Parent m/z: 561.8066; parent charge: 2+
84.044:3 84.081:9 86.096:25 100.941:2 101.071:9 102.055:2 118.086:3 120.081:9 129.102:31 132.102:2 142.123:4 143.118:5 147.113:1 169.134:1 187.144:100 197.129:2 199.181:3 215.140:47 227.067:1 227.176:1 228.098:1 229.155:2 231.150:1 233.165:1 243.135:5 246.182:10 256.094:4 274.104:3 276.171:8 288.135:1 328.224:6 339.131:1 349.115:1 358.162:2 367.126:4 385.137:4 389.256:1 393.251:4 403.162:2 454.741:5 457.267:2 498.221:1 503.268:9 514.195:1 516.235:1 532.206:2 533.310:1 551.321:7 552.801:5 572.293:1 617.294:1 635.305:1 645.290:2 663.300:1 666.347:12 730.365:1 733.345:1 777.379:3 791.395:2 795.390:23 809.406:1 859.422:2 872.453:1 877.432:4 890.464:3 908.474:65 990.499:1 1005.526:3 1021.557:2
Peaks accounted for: 118.086 = y1, 246.182 = y2, 393.251 = y3, 551.321 = y5, 666.347 = y6, 795.390 = y7, 908.474 = y8, 454.741 = y8 2+, 1021.557 = y9, 215.140 = b2, 328.224 = b3, 457.267 = b4, 572.293 = b5, 730.365 = b7, 877.432 = b8, 1005.526 = b9, 503.268 = b9 2+, 229.155 = y2-NH3, 533.310 = y5-H2O, 777.379 = y7-H2O, 890.464 = y8-H2O, 197.129 = b2-H2O, 859.422 = b8-H2O, 187.144 = a2, 552.801 = precursor-H2O 2+, 199.181 = internal LL-CO, 227.176 = internal LL, 243.135 = internal LE, 256.094 = internal DGT-H2O, 274.104 = internal DGT, 276.171 = internal FK, 358.162 = internal LED, 84.044 = immonium E-H2O, 84.081 = immonium K-NH3, 86.096 = immonium L/I, 102.055 = immonium E, 120.081 = immonium F
Rank 1: TLLEDGTFKV (prob. 0.99)
PTMs: none
Monoisotopic mass: 1121.5968 Da
Precursor mass error: +1.6 ppm
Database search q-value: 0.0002
Protein's organism: Homo sapiens
Stretches of unproven order: G6-T7

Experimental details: Sample origin: Homo sapiens. Recorded for this sample: run type: fraction series; strain: SK-N-MC expressing HLA-A*02:01; material: cells; health: Ewing sarcoma; treatment: interferon gamma; dose: 100 IU/mL; time: 24 h; extract: HLA class I peptides (bb7.2 immunoprecipitation); fraction: 4. No protease was used to prepare these peptides. Spectra from Orbitrap Fusion, fragmentation method HCD.